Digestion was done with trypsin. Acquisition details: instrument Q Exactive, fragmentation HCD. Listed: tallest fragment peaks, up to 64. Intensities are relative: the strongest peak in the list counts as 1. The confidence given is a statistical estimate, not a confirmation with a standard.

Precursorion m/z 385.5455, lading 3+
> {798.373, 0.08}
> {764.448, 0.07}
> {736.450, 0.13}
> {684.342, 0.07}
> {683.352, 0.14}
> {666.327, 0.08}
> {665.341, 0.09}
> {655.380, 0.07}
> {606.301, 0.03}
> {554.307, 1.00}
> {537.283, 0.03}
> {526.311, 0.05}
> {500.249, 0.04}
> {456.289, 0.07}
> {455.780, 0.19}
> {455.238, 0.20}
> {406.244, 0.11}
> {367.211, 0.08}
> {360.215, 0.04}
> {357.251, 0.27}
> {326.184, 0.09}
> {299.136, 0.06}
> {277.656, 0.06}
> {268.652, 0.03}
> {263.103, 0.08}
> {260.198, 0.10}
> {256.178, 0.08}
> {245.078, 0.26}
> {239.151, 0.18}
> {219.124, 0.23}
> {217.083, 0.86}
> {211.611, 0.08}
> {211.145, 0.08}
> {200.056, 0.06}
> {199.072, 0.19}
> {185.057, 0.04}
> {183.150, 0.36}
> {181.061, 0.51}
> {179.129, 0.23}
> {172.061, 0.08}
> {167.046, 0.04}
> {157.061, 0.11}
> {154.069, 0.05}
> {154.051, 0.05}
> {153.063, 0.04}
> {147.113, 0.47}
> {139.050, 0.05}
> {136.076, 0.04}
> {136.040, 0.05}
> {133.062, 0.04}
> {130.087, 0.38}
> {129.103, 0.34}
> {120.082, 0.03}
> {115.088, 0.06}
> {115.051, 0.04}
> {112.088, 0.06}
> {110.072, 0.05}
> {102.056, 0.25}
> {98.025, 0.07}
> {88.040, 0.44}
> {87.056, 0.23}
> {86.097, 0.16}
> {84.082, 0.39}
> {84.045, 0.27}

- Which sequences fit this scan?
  {"DEVRPSNPIK": "99%"}

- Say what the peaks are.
  217.08 is a2, 147.11 is y1, 88.04 is a1, 84.08 is imm. K-NH3, 130.09 is y1-NH3, 129.10 is y1-H2O, 357.25 is y3, 84.05 is imm. E-H2O, 245.08 is b2, 102.06 is imm. E, 179.13 is y3(2+), 87.06 is imm. N, 455.24 is internal RPSN, 455.78 is y8(2+), 86.10 is imm. L/I, 406.24 is y7(2+), 260.20 is y2, 798.37 is b7, 666.33 is b6-H2O, 655.38 is y6, 112.09 is imm. R-NH3, 299.14 is internal PSN, 500.25 is b4

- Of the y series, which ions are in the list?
  y1, y2, y3, y6, y7 and y8.

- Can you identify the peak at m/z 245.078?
  m/z 245.078 corresponds to b2, i.e. the first 2 residues (DE), charge 1+.

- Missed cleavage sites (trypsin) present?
  Missed sites: 0.